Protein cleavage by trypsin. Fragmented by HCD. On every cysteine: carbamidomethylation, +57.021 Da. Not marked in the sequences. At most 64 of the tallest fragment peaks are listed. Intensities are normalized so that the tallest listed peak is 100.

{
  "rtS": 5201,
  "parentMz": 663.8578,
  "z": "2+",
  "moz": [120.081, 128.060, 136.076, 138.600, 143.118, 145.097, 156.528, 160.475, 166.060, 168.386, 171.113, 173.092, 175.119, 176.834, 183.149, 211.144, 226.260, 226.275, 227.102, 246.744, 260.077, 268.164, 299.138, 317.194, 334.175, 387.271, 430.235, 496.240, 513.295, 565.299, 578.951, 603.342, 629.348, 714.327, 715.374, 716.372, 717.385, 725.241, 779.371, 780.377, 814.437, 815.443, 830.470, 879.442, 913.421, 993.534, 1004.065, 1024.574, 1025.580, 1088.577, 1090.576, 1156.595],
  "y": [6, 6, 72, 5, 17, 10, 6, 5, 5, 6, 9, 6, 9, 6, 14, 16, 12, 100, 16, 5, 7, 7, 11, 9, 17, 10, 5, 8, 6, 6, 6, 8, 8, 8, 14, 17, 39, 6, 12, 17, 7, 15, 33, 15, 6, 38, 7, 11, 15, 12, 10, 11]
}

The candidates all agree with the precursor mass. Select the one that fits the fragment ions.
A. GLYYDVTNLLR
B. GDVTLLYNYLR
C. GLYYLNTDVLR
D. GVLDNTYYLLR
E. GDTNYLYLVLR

C
Matches among the b and y ions: 6 for A, 2 for B, 9 for C, 1 for D and 2 for E.

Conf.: very strong, 99%
Labelled peaks: immonium Y at 136.076 | a2 at 143.118 | b2 at 171.113 | y1 at 175.119 | b3 at 334.175 | y3 at 387.271 | y5 at 603.342 | y6 at 717.385 | y7 at 830.470 | y8 at 993.534 | y9 at 1156.595